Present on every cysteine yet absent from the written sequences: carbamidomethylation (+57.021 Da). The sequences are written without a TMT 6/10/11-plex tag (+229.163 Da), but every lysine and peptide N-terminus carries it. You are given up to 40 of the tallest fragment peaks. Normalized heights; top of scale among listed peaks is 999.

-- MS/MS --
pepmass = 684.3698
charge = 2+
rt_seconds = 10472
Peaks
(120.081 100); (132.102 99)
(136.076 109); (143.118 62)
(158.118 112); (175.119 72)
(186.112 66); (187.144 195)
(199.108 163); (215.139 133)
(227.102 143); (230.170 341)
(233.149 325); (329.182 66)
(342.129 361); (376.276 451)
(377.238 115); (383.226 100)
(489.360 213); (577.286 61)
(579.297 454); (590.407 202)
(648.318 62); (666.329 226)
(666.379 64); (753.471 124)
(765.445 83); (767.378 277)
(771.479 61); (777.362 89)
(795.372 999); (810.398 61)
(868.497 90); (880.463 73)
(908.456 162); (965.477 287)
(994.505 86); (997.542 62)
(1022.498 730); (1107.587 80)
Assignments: y1 at 132.102, y2 at 233.149, b1 at 377.238, b3 at 579.297, b4 at 666.329, b5 at 795.372, b6 at 908.456, b7 at 965.477, b8 at 1022.498, y2-H2O at 215.139, b4-H2O at 648.318, b5-H2O at 777.362, a5 at 767.378, a6 at 880.463, a8 at 994.505, int. GGIT at 329.182, imm F at 120.081, tag ion at 230.170
ID: FSDSEIGGITI (prob. 0.90)
Mods: only the fixed ones | Molecular formula: C58[13C]4H99N12[15N]O21 | Monoisotopic mass: 1366.7183 Da | Mass error: +4.9 ppm | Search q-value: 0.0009

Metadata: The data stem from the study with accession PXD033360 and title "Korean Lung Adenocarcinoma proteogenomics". Species of origin: Homo sapiens. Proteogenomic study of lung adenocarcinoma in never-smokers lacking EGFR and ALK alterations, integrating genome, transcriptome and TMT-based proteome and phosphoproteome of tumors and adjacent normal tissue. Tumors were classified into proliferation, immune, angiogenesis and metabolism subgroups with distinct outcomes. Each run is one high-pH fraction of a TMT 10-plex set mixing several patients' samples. Recorded for this sample: material: lung tissue; clinical group: never-smoker lung adenocarcinoma without EGFR or ALK alteration; extract: tryptic peptides, high-pH reversed-phase fraction, global proteome; fraction: 9. Enzymatic digestion was performed using trypsin. How were the spectra acquired? On Q Exactive, using HCD.